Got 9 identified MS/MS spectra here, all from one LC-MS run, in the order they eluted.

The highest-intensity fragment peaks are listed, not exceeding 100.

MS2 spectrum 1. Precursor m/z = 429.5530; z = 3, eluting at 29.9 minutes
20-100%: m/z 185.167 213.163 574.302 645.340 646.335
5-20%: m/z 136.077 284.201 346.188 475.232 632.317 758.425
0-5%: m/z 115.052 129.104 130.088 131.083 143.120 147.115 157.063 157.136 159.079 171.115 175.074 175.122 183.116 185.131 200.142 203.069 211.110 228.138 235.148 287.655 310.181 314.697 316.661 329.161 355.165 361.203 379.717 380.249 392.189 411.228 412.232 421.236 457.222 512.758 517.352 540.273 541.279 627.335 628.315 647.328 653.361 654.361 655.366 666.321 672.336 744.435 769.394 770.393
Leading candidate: YVTEKGEDFAK [probable]
Calculated mass: 1285.6190 Da
Explained intensity: 5%
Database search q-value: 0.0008
Source protein: Peptide ABC transporter substrate-binding protein (RAK27_15790, A0AAW9JWV7)
Annotated peaks:
* 130.088 = y1-17
* 136.077 = imm(Y)
* 147.115 = y1
* 183.116 = y3^2+
* 235.148 = a2
* 512.758 = y9^2+
* 666.321 = y6

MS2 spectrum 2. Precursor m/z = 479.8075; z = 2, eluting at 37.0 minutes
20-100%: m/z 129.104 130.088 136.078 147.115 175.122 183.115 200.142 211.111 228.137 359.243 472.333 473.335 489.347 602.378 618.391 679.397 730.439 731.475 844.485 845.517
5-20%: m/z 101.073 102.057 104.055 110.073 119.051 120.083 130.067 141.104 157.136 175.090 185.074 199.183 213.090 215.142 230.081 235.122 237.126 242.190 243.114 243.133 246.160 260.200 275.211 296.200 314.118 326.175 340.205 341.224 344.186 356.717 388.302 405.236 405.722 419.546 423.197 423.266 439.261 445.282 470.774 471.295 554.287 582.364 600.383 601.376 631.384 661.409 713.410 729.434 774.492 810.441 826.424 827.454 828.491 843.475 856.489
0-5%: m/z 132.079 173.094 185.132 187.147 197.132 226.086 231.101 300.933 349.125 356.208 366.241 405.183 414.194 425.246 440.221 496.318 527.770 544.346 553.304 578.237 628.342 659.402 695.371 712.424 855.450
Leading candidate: LNLETLKK [secure]
Calculated mass: 957.5859 Da
Explained intensity: 40%
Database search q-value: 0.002
Annotated peaks:
* 102.057 = imm(E)
* 129.104 = y1-18
* 130.088 = y1-17
* 147.115 = y1
* 200.142 = a2
* 211.111 = b2-17
* 228.137 = b2
* 275.211 = y2
* 326.175 = LET-18 internal
* 341.224 = b3
* 344.186 = LET internal
* 366.241 = y6^2+
* 388.302 = y3
* 423.266 = y7^2+
* 471.295 = precursor-17^2+
* 489.347 = y4
* 553.304 = b5-18
* 554.287 = b5-17
* 600.383 = y5-18
* 618.391 = y5
* 731.475 = y6
* 828.491 = y7-17
* 845.517 = y7
Likely interfering peptide: INQEILAR [z=2] - y1 175.122, y2 246.160, y3 359.243, y4 472.333, y5 601.376, y6 729.434, y7 843.475

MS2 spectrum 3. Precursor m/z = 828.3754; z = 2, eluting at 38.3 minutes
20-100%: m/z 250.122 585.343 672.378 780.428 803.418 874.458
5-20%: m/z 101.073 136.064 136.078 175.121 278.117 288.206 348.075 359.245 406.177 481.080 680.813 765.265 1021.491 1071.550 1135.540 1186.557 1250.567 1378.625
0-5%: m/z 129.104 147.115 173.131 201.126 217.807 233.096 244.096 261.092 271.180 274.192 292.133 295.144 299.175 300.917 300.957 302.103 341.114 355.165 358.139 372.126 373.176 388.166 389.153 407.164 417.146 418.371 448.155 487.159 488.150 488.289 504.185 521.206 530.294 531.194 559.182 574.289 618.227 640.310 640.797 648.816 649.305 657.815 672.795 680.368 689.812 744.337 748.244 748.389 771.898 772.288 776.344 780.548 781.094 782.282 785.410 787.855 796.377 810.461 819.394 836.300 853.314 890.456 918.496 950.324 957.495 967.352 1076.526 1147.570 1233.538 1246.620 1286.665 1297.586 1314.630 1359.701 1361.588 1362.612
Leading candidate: NYQDNM[Oxidation]AMSPEAIR [secure]
Calculated mass: 1654.7079 Da
Explained intensity: 59%
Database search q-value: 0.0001
Source protein: Putative host cell surface-exposed lipoprotein Ltp-like HTH region domain-containing protein (CKN69_11870, A0A7Z8G3E2)
Annotated peaks:
* 101.073 = imm(Q)
* 136.078 = imm(Y)
* 175.121 = y1
* 244.096 = QD internal
* 250.122 = a2
* 261.092 = b2-17
* 271.180 = y2-17
* 278.117 = b2
* 288.206 = y2
* 292.133 = YQ internal
* 358.139 = QDN internal
* 359.245 = y3
* 388.166 = b3-18
* 389.153 = b3-17
* 406.177 = b3
* 407.164 = YQD internal
* 448.155 = DNM[Oxidation]A internal
* 488.289 = y4
* 521.206 = b4
* 585.343 = y5
* 618.227 = b5-17
* 657.815 = y12-64^2+
* 672.378 = y6
* 680.813 = y12-18^2+
* 689.812 = y12^2+
* 765.265 = b6-17
* 782.282 = b6
* 785.410 = y7-18
* 796.377 = precursor-64^2+
* 803.418 = y7
* 836.300 = b7-17
* 874.458 = y8
* 957.495 = y9-64
* 1021.491 = y9
* 1135.540 = y10
* 1233.538 = y11-17
* 1250.567 = y11
* 1314.630 = y12-64
* 1361.588 = y12-17
* 1378.625 = y12

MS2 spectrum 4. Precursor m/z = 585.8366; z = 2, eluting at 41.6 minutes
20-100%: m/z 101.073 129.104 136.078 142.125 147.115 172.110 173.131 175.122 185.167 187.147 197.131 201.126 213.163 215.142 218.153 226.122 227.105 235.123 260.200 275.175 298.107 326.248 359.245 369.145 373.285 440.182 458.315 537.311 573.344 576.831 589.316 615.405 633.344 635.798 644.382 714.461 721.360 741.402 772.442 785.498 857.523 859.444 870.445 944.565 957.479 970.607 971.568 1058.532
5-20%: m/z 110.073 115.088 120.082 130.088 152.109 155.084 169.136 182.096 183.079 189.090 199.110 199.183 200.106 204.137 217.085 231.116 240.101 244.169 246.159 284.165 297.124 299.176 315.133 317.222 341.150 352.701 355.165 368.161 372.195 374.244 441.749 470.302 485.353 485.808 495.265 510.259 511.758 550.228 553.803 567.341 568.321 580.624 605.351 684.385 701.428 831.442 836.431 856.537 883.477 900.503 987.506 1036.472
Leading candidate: QADAAVANLVAK [secure]
Calculated mass: 1169.6404 Da
Explained intensity: 25%
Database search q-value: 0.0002
Source protein: NAD(P)/FAD-dependent oxidoreductase (RAK27_00695, A0AAW9K4A7)
Annotated peaks:
* 101.073 = a1
* 129.104 = y1-18
* 130.088 = y1-17
* 147.115 = y1
* 172.110 = a2
* 182.096 = b2-18
* 183.079 = b2-17
* 200.106 = b2
* 201.126 = y2-17
* 218.153 = y2
* 297.124 = b3-18
* 298.107 = b3-17
* 299.176 = ANL internal
* 315.133 = b3
* 317.222 = y3
* 368.161 = b4-18
* 369.145 = b4-17
* 440.182 = b5-17
* 576.831 = precursor-18^2+
* 714.461 = y7
* 785.498 = y8
* 836.431 = b9-18
* 856.537 = y9
* 971.568 = y10

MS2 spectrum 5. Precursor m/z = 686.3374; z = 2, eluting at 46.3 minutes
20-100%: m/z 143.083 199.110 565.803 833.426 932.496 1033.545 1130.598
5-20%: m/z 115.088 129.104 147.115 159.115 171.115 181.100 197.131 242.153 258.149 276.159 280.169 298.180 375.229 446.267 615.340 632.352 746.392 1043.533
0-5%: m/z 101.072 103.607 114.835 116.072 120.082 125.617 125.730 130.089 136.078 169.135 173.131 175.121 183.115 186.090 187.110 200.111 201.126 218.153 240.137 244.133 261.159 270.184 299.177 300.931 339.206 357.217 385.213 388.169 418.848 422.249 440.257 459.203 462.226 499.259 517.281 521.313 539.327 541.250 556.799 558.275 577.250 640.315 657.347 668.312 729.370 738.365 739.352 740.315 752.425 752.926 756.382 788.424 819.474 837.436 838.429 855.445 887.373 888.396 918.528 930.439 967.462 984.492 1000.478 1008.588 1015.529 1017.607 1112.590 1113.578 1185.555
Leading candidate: SVGQLFYDEDAK [probable]
Calculated mass: 1370.6354 Da
Explained intensity: 10%
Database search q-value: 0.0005
Source protein: ATP-dependent helicase/nuclease subunit A (addA, A0AAW9JRN0)
Annotated peaks:
* 101.072 = imm(Q)
* 120.082 = imm(F)
* 129.104 = y1-18
* 130.089 = y1-17
* 136.078 = imm(Y)
* 147.115 = y1
* 159.115 = a2
* 187.110 = b2
* 201.126 = y2-17
* 218.153 = y2
* 244.133 = b3
* 462.226 = y4
* 577.250 = y5
* 632.352 = b6
* 740.315 = y6
* 887.373 = y7
* 1000.478 = y8
* 1185.555 = y10
Likely interfering peptide: AAVPTVSNWAVEK [z=2] - b2 143.083, b3 242.153, y2 276.159, b4 339.206, y3 375.229, b5 440.257, y4 446.267, b6 539.327, y6 746.392, y7 833.426, y8 932.496, y9 1033.545, y10 1130.598

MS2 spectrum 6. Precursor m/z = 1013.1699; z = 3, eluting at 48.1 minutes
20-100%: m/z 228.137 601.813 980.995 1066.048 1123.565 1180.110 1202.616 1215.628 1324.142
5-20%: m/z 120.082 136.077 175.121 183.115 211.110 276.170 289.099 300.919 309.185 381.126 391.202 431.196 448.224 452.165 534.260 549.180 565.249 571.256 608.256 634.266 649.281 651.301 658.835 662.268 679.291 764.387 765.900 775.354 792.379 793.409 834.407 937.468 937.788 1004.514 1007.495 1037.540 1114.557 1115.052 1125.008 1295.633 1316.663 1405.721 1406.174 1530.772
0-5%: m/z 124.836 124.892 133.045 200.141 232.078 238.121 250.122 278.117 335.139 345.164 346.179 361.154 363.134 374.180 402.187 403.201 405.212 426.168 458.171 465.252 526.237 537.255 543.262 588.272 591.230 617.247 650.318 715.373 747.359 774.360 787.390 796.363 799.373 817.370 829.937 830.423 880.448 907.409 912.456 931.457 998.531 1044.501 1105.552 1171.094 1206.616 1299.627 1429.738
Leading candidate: LNYGC[Carbamidomethyl]ALDGISNTQTINPTGLGKDEETR [secure]
Calculated mass: 3036.4458 Da
Explained intensity: 81%
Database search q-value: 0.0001
Annotated peaks:
* 133.045 = imm(C(cam))
* 136.077 = imm(Y)
* 175.121 = y1
* 200.141 = a2
* 211.110 = b2-17
* 228.137 = b2
* 232.078 = C[Carbamidomethyl]A internal
* 250.122 = NY-28 internal
* 276.170 = y2
* 278.117 = NY internal
* 289.099 = GC[Carbamidomethyl]A internal
* 335.139 = NYG internal
* 345.164 = C[Carbamidomethyl]AL internal
* 374.180 = b3-17
* 381.126 = YGC[Carbamidomethyl] internal
* 391.202 = b3
* 402.187 = GC[Carbamidomethyl]AL internal
* 405.212 = y3
* 431.196 = b4-17
* 448.224 = b4
* 452.165 = YGC[Carbamidomethyl]A internal
* 465.252 = y8-18^2+
* 534.260 = y4
* 591.230 = b5-17
* 601.813 = y11^2+
* 608.256 = b5
* 649.281 = y5
* 650.318 = y12-17^2+
* 651.301 = a6
* 658.835 = y12^2+
* 662.268 = b6-17
* 679.291 = b6
* 715.373 = y13^2+
* 764.387 = a7
* 765.900 = y14^2+
* 774.360 = b7-18
* 775.354 = b7-17
* 792.379 = b7
* 817.370 = y7-17
* 829.937 = y15^2+
* 834.407 = y7
* 880.448 = y16^2+
* 907.409 = b8
* 937.468 = y17^2+
* 980.995 = y18^2+
* 1004.514 = y9
* 1007.495 = precursor-17^3+
* 1037.540 = y19^2+
* 1066.048 = y20^2+
* 1105.552 = y10
* 1114.557 = y21-18^2+
* 1115.052 = y21-17^2+
* 1123.565 = y21^2+
* 1171.094 = y22-18^2+
* 1180.110 = y22^2+
* 1202.616 = y11
* 1206.616 = y23-18^2+
* 1215.628 = y23^2+
* 1295.633 = y24^2+
* 1299.627 = y12-17
* 1316.663 = y12
* 1324.142 = y25^2+
* 1429.738 = y13
* 1530.772 = y14

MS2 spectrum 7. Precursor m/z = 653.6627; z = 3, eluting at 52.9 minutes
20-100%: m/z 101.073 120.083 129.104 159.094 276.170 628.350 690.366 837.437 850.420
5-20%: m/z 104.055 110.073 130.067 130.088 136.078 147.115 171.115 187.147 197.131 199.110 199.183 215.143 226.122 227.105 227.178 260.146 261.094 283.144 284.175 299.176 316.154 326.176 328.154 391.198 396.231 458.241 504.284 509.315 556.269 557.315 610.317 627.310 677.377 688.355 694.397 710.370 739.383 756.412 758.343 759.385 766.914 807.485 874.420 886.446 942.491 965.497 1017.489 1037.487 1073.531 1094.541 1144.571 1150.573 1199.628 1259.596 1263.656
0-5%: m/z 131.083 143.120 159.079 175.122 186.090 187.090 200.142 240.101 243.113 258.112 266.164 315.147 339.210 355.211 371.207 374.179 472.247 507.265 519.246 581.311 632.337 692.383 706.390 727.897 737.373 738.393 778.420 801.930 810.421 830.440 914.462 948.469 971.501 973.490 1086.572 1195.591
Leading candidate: MKPETLDAMWQAVSSHK [secure]
Calculated mass: 1957.9390 Da
Explained intensity: 45%
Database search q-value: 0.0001
Source protein: M3 family oligoendopeptidase (RAK27_06750, A0AAW9JS55)
Annotated peaks:
* 101.073 = imm(Q)
* 104.055 = imm(M)
* 110.073 = imm(H)
* 129.104 = y1-18
* 130.088 = y1-17
* 147.115 = y1
* 159.094 = imm(W)
* 260.146 = b2
* 266.164 = y2-18
* 284.175 = y2
* 299.176 = QAV internal
* 328.154 = PET internal
* 371.207 = y3
* 458.241 = y4
* 556.269 = PETLD internal
* 557.315 = y5
* 627.310 = PETLDA internal
* 628.350 = y6
* 737.373 = y13^2+
* 738.393 = y7-18
* 739.383 = y7-17
* 756.412 = y7
* 850.420 = y15^2+
* 886.446 = b8
* 914.462 = y16^2+
* 942.491 = y8
* 1017.489 = b9
* 1073.531 = y9
* 1144.571 = y10
* 1259.596 = y11
Likely interfering peptide: LGEGPQIIIYDASM[Oxidation]VAHK [z=3] - b2 171.115, y3 355.211, y6 688.355, y8 874.420, y9 1037.487, y10 1150.573, y11 1263.656

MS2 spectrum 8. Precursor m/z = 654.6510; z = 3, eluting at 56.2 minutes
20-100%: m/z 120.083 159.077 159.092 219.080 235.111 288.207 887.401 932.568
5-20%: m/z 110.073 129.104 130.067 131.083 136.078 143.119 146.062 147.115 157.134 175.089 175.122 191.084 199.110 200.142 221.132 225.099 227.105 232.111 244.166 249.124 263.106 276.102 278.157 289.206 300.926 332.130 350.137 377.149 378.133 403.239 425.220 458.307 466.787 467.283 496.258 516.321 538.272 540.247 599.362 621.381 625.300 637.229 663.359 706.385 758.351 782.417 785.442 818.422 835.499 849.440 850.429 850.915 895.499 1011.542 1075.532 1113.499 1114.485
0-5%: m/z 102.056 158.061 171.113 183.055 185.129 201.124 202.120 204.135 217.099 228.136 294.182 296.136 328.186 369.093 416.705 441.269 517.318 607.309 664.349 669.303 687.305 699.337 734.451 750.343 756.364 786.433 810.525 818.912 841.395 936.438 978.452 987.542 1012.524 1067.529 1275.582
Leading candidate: DFSLSHAEPEWM[Oxidation]LDLR [secure]
Calculated mass: 1960.8989 Da
Explained intensity: 44%
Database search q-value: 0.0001
Annotated peaks:
* 102.056 = imm(E)
* 110.073 = imm(H)
* 120.083 = imm(F)
* 159.092 = imm(W)
* 175.122 = y1
* 202.120 = y3^2+
* 235.111 = a2
* 263.106 = b2
* 288.207 = y2
* 332.130 = b3-18
* 350.137 = b3
* 403.239 = y3
* 416.705 = y6-17^2+
* 425.220 = y6^2+
* 516.321 = y4
* 538.272 = y8^2+
* 599.362 = y5-64
* 663.359 = y5
* 669.303 = b6-18
* 687.305 = b6
* 750.343 = y12^2+
* 758.351 = b7
* 785.442 = y6-64
* 818.422 = y14-64^2+
* 841.395 = y14-18^2+
* 849.440 = y6
* 850.429 = y14^2+
* 887.401 = b8
* 1011.542 = y8-64
* 1075.532 = y8
* 1113.499 = b10

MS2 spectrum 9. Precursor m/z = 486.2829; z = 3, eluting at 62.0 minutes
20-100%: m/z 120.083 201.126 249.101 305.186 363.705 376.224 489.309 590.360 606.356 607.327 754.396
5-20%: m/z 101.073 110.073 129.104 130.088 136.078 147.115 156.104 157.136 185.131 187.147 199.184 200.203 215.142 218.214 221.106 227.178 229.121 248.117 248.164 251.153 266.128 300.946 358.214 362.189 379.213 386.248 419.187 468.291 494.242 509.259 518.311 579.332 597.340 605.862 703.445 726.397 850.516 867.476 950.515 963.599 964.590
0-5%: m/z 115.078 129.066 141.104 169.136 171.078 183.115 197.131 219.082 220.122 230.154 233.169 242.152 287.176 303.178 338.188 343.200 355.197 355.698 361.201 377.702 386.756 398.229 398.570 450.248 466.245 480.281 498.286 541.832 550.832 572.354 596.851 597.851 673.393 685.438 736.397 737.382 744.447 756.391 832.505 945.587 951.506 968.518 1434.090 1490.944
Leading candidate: DIQHLFLTLAGTK [secure]
Calculated mass: 1455.8086 Da
Explained intensity: 74%
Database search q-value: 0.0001
Source protein: isochorismate synthase (RAK27_10685, A0AAW9JWX6)
Annotated peaks:
* 101.073 = imm(Q)
* 110.073 = imm(H)
* 120.083 = imm(F)
* 129.066 = AG internal
* 129.104 = y1-18
* 130.088 = y1-17
* 147.115 = y1
* 157.136 = LA-28 internal
* 185.131 = LA internal
* 187.147 = LT-28 internal
* 197.131 = LT-18 internal
* 201.126 = a2
* 215.142 = LT internal
* 229.121 = b2
* 230.154 = y2-18
* 242.152 = IQ internal
* 248.164 = y2
* 251.153 = HL internal
* 266.128 = QH internal
* 287.176 = y3-18
* 305.186 = y3
* 343.200 = TLAG internal
* 358.214 = y4-18
* 376.224 = y4
* 377.702 = b6^2+
* 379.213 = IQH internal
* 466.245 = a4
* 480.281 = precursor-18^3+
* 489.309 = y5
* 494.242 = b4
* 541.832 = y10-18^2+
* 550.832 = y10^2+
* 579.332 = a5
* 590.360 = y6
* 605.862 = y11-18^2+
* 606.356 = y11-17^2+
* 607.327 = b5
* 685.438 = y7-18
* 703.445 = y7
* 726.397 = a6
* 754.396 = b6
* 832.505 = y8-18
* 850.516 = y8
* 867.476 = b7
* 945.587 = y9-18
* 950.515 = b8-18
* 951.506 = b8-17
* 963.599 = y9

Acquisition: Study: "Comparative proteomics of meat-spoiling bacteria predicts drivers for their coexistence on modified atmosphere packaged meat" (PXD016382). Experimental condition: material: bacterial cells; medium: meat simulation medium; time: exponential growth phase. Digestion enzyme: trypsin. How were the spectra acquired? On Q Exactive HF-X, using HCD.